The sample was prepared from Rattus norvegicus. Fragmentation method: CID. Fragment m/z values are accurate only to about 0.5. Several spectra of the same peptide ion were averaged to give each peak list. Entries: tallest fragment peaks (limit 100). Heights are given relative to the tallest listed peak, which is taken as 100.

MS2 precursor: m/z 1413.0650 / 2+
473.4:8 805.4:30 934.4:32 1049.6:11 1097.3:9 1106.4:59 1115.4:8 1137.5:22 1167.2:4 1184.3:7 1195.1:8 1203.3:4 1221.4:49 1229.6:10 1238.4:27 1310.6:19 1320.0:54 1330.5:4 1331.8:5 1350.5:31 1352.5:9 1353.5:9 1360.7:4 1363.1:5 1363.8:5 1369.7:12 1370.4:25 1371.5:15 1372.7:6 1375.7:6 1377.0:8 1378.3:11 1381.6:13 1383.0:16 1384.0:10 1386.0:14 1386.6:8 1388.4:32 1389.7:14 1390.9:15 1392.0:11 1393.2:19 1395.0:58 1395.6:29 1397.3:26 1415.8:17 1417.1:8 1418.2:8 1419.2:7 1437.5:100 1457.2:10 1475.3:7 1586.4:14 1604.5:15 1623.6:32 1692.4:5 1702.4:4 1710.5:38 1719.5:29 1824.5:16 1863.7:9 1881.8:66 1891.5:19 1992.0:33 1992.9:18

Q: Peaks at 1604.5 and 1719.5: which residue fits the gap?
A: Observed difference: 115.0. Matching residue: aspartate (D). Residue mass: 115.0.

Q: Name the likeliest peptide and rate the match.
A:
* SVYSDYTQGNSWSEDGDEGC[Carbamidomethyl]DQVAR - 0.99

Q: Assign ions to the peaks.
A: 473.4 [y4]; 805.4 [y7 +GC[Carbamidomethyl]D]; 934.4 [y8 +E]; 1049.6 [y9 +D]; 1106.4 [y10 +G]; 1221.4 [y11 +D]; 1350.5 [y12 +E]; 1437.5 [y13 +S]; 1623.6 [y14 +W]; 1710.5 [y15 +S]; 1824.5 [y16 +N]; 1881.8 [y17 +G]; 1137.5 [y20²⁺ +YTQ]; 1195.1 [y21²⁺ +D]; 1238.4 [y22²⁺ +S]; 1320.0 [y23²⁺ +Y]; 1369.7 [y24²⁺ +V]; 1115.4 [b10]; 1388.4 [b12 +SW]; 1604.5 [b14 +SE]; 1719.5 [b15 +D]; 1891.5 [b17 +GD]; 1203.3 [y11-H2O]; 1229.6 [y22-H2O²⁺]; 1097.3 [b10-H2O]; 1184.3 [b11-H2O]; 1370.4 [b12-H2O]; 1586.4 [b14-H2O]; 1863.7 [y17-H2O or a17]

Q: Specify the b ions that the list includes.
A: b10, b12, b14, b15 and b17.

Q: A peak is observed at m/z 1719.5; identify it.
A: m/z 1719.5 is due to b15, that is, the first 15 residues (SVYSDYTQGNSWSED), charge 1+.

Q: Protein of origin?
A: ADP-ribosylation factor-like protein 6-interacting protein 6 (Arl6ip6, Q68FV2), residues 26 to 50.

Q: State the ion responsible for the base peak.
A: The m/z 1437.5 peak is y13, meaning the last 13 residues (SEDGDEGCDQVAR), charge 1+.